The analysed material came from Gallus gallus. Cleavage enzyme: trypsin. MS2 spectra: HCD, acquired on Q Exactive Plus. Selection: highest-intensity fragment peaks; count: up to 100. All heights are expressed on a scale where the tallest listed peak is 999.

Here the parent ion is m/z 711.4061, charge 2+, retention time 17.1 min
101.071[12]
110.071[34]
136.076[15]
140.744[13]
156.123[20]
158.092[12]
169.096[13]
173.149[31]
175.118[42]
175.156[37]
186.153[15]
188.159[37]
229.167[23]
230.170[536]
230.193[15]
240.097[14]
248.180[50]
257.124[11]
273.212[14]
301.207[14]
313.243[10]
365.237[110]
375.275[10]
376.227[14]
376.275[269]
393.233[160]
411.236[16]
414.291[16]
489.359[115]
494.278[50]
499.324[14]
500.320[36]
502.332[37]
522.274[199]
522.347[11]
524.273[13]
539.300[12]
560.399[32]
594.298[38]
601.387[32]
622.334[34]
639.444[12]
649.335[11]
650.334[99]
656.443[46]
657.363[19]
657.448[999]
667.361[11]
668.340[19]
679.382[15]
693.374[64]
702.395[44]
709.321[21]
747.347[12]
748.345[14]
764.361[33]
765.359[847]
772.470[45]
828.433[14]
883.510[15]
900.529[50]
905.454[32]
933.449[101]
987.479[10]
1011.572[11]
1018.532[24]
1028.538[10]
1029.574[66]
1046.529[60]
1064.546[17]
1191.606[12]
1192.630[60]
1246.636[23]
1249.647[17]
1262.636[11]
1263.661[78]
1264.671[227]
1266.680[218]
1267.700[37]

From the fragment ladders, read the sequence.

From precursor m/z 711.4061 and charge 2+, the neutral mass comes to 1420.798 Da.

Reading the y ions from the C-terminus, with water plus a proton (19.018) as the start:
y1 376.275: +357.257 = K(+229.16)
y2 489.359: +113.084 = L/I
y3 560.399: +71.040 = A
y4 657.448: +97.049 = P
y5 772.470: +115.022 = D
y6 900.529: +128.059 = Q
y7 1029.574: +129.045 = E
Taking the last y ion from MH+ leaves 392.23 = Y with the terminal +229.16

b ladder from the N-terminus, baseline proton = 1.007:
b1 393.233: +392.226 = Y with the terminal +229.16
b2 522.274: +129.041 = E
b3 650.334: +128.060 = Q
b4 765.359: +115.025 = D
b6 933.449: +168.090 = a gap that may be A + P (this step gives no order)
b7 1046.529: +113.080 = L/I
From the last b ion to the whole peptide (MH+ - H2O): 357.27 = K(+229.16)

The spectrum matches (tmt)-YEQDPALK(tmt), whose calculated mass is 1420.797 Da. Telling L from I takes more than these masses.

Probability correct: 99%
What each peak is:
376.275: y1 +K(tmt)
489.359: y2 +L
560.399: y3 +A
657.448: y4 +P
772.470: y5 +D
900.529: y6 +Q
1029.574: y7 +E
393.233: b1 +(tmt)-Y
522.274: b2 +E
650.334: b3 +Q
765.359: b4 +D
933.449: b6 +PA
1046.529: b7 +L
883.510: y6-NH3
1011.572: y7-H2O
747.347: b4-H2O
365.237: a1
494.278: a2
622.334: a3
905.454: a6
1018.532: a7
702.395: p-H2O^2
169.096: internal PA
101.071: imm. Q
136.076: imm. Y
230.170: intact tag